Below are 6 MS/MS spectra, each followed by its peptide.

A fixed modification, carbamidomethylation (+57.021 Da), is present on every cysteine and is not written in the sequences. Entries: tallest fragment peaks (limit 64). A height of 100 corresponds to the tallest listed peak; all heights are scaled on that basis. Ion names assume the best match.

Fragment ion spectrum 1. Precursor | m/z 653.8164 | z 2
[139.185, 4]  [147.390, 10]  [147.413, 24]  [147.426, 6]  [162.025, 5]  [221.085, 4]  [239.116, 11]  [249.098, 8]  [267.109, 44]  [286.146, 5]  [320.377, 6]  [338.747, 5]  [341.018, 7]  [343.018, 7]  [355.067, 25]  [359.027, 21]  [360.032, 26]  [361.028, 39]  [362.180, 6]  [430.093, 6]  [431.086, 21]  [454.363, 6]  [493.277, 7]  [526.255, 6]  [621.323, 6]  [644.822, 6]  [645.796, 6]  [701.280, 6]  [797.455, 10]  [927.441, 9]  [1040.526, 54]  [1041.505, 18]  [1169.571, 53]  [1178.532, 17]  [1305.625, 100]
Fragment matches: y6 at 701.280 | y8 at 927.441 | y9 at 1040.526 | y10 at 1169.571 | b2 at 267.109 | b4 at 493.277 | b2-H2O at 249.098 | b3-H2O at 362.180 | a2 at 239.116
Interpretation: HELILSNSEDK plus a sodium ion in place of a proton (+21.982 Da), site not determined, probability 90%

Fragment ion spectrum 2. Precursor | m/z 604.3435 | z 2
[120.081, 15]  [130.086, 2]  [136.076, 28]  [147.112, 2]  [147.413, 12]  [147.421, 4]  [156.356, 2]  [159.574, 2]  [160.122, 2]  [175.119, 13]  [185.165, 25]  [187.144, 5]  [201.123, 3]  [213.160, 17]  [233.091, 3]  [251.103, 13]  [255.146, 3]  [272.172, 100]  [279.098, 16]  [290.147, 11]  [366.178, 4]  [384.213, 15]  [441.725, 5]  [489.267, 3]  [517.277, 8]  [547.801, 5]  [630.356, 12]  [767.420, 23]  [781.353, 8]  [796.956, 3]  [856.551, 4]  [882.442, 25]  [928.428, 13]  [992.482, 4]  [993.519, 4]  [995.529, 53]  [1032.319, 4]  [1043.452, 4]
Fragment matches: y1 at 175.119 | y2 at 290.147 | y4 at 517.277 | y5 at 630.356 | y6 at 767.420 | y6++ at 384.213 | y7 at 882.442 | y7++ at 441.725 | y8 at 995.529 | y9++ at 547.801 | b2 at 213.160 | y8-H2O++ at 489.267 | a2 at 185.165 | int IDH at 366.178
Interpretation: LVIDHIQVN[Deamidated]R, probability 98%
Monoisotopic mass: 1206.6721 Da

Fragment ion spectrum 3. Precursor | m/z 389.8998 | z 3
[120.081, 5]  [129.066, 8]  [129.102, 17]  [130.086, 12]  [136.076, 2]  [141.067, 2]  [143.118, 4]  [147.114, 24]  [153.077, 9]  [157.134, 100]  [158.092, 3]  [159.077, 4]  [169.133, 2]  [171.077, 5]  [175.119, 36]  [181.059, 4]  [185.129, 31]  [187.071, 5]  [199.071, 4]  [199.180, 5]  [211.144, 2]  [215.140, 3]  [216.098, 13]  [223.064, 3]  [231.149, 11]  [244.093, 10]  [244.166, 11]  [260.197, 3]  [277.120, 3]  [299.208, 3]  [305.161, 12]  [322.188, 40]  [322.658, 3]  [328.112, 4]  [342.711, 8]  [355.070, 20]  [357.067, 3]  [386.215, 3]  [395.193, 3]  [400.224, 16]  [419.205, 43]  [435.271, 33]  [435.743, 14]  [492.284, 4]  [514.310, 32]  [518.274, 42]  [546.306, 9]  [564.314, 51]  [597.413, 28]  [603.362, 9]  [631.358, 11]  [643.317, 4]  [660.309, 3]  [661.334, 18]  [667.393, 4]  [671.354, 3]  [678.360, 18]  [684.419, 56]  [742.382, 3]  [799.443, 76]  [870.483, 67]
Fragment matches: y1 at 147.114 | y2 at 244.166 | y4 at 514.310 | y6 at 684.419 | y6++ at 342.711 | y7 at 799.443 | y7++ at 400.224 | y8 at 870.483 | y8++ at 435.743 | y9++ at 492.284 | b2 at 185.129 | y1-H2O at 129.102 | y1-NH3 at 130.086 | y6-NH3 at 667.393 | a2 at 157.134 | int AN[Deamidated]-CO at 159.077 | int AN[Deamidated] at 187.071 | int AN[Deamidated]G at 244.093
Interpretation: AIIAN[Deamidated]GINRPK, probability 99%
Monoisotopic mass: 1166.6772 Da

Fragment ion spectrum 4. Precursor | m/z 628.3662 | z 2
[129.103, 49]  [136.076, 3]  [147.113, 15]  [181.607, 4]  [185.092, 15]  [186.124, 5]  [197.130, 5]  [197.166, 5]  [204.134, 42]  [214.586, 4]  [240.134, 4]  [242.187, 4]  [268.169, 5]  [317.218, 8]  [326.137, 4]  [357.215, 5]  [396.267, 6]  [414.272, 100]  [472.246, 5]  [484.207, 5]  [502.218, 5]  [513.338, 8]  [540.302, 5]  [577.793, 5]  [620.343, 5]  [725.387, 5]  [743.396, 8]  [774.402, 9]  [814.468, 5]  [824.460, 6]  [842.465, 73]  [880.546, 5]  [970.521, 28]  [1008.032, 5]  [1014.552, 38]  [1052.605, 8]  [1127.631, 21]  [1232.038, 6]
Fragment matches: y1 at 147.113 | y2 at 204.134 | y3 at 317.218 | y4 at 414.272 | y5 at 513.338 | y10 at 1014.552 | y11 at 1127.631 | b2 at 242.187 | b3 at 357.215 | b4 at 472.246 | b7 at 743.396 | b8 at 842.465 | b10 at 1052.605 | y1-H2O at 129.103 | y2-H2O at 186.124 | b7-H2O at 725.387 | b8-H2O at 824.460 | a8 at 814.468 | int VP at 197.130 | int PLG at 268.169
Interpretation: KLDDGTIVPLGK, probability 99%
Monoisotopic mass: 1254.7184 Da

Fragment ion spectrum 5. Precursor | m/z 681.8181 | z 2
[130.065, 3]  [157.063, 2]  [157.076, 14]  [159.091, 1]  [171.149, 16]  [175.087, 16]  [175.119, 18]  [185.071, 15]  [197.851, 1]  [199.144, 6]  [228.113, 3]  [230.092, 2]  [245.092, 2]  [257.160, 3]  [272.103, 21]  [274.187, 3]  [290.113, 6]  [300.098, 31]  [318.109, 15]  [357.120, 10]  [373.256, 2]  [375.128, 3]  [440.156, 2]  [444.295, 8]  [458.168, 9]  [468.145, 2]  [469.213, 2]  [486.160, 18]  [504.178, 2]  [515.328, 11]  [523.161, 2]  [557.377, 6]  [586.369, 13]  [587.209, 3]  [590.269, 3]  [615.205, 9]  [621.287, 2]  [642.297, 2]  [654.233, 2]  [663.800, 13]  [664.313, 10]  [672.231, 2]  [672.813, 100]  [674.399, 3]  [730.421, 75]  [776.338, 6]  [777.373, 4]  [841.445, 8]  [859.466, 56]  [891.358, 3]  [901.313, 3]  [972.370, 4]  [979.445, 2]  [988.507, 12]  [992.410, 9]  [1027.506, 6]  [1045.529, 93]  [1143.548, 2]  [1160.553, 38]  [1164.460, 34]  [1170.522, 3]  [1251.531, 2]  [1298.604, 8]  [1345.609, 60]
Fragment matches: y1 at 175.119 | y2 at 274.187 | y3 at 373.256 | y4 at 444.295 | y5 at 515.328 | y6 at 586.369 | y8 at 730.421 | y9 at 859.466 | y10 at 988.507 | y11 at 1045.529 | y12 at 1160.553 | b2 at 318.109 | b3 at 375.128 | b4 at 504.178 | y2-NH3 at 257.160 | b2-H2O at 300.098 | b3-H2O at 357.120 | b4-H2O at 486.160 | b5-H2O at 615.205 | b6-H2O at 672.231 | b10-H2O at 972.370 | a1 at 175.087 | a2 at 290.113 | p-H2O++ at 672.813 | int VV-CO at 171.149 | int VV at 199.144 | W immonium at 159.091
Interpretation: W[Oxidation]DGEEGSAAAVVR, probability 90%
Monoisotopic mass: 1361.6212 Da

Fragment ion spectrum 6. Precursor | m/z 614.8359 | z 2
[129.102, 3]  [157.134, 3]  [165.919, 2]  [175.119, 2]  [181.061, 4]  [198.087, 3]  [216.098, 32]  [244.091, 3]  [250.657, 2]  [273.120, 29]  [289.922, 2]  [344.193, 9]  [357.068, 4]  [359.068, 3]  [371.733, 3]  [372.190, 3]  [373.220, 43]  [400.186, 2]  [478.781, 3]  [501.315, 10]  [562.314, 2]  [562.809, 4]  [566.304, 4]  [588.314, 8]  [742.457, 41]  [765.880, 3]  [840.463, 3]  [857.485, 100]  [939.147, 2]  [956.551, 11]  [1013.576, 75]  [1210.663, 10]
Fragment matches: y1 at 175.119 | y3 at 373.220 | y4 at 501.315 | y6 at 742.457 | y6++ at 371.733 | y7 at 857.485 | y8 at 956.551 | y8++ at 478.781 | y9 at 1013.576 | b2 at 216.098 | b3 at 273.120 | b4 at 372.190 | y7-NH3 at 840.463 | y10-H2O++ at 562.314 | y10-NH3++ at 562.809 | b2-H2O at 198.087 | a4 at 344.193 | int QGVN[Deamidated] at 400.186
Interpretation: SQGVN[Deamidated]QLKPTR, probability 99%
Monoisotopic mass: 1227.6571 Da

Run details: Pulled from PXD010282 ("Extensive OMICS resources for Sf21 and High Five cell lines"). Organisms in this study: Spodoptera frugiperda and Trichoplusia ni. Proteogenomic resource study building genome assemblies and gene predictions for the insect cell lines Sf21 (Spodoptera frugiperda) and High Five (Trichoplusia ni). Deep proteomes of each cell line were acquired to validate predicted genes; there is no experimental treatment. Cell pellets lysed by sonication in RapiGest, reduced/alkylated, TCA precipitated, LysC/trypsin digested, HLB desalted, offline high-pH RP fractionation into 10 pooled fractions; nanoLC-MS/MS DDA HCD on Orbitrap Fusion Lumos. Digestion of the proteins employed trypsin. Fragment m/z values are singly charged equivalents where a charge could be assigned, and as recorded otherwise.